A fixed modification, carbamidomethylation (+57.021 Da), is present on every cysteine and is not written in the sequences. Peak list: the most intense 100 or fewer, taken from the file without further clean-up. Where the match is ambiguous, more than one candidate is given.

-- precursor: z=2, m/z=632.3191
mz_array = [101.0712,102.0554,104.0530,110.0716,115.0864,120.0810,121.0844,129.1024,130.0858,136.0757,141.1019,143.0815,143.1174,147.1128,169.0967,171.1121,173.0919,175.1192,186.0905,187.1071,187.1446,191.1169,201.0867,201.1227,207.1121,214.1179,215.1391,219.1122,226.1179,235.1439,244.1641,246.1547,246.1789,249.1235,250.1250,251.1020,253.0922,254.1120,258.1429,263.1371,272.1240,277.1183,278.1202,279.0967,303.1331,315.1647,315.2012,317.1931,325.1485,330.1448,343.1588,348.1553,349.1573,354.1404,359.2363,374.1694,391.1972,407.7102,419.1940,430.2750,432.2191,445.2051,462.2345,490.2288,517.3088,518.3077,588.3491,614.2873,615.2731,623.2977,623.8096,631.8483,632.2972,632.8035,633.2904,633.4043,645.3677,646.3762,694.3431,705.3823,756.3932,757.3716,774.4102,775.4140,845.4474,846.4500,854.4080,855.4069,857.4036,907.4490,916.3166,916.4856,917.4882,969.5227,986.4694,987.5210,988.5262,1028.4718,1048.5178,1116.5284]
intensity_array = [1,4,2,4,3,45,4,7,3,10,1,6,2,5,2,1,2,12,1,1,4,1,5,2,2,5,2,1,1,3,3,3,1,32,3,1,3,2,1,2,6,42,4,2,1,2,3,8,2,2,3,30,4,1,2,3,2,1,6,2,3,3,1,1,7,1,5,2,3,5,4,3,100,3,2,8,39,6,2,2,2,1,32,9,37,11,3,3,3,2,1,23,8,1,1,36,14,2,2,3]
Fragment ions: 120.0810 -> imm F, 277.1183 -> b2, 645.3677 -> y7, 845.4474 -> y9, 987.5210 -> y11, 249.1235 -> a2, 774.4102 -> y8, 348.1553 -> b3, 916.4856 -> y10, 988.5262 -> y11 M+1, 175.1192 -> y1, 846.4500 -> y9 M+1, 775.4140 -> y8 M+1, 917.4882 -> y10 M+1, 517.3088 -> y5, 646.3762 -> y7 M+1, 419.1940 -> b4, 143.0815 -> int AA, 272.1240 -> int EAA, 201.0867 -> int EA, 214.1179 -> int AAA, 588.3491 -> y6, 349.1573 -> b3 M+1, 102.0554 -> imm E, 121.0844 -> imm F M+1, 278.1202 -> b2 M+1, 623.8096 -> prec-NH3++, 115.0864 -> int AA-CO, 246.1547 -> y2, 250.1250 -> a2 M+1, 343.1588 -> int EAAA, 173.0919 -> int EA-CO, 430.2750 -> y4, 330.1448 -> b3-H2O, 359.2363 -> y3, 391.1972 -> a4, 254.1120 -> int EAA-H2O, 756.3932 -> y8-H2O, 462.2345 -> a5, 490.2288 -> b5, 518.3077 -> y5 M+1
Peptide: FEAAAEGASALAR
Certainty: very high
Runners-up: none in contention
PTMs: none
Molecular formula: C54H86N16O19
Theoretical neutral mass: 1262.6255 Da
Mass error: -1.5 ppm
Cleavages seen: 11 of 12
Precursor neutral mass: 1262.624 Da
Residues the ladder does not order: F1-E2

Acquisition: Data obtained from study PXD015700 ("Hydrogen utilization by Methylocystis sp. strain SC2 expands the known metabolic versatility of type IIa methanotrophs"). The sample was sourced from Methylocystis hydrogenophila. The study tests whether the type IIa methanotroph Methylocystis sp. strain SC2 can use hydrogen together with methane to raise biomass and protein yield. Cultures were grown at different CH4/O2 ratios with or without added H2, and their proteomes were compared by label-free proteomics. The sample: strain: SC2; material: cells. Protease for the digest: trypsin. Instrument | Q Exactive.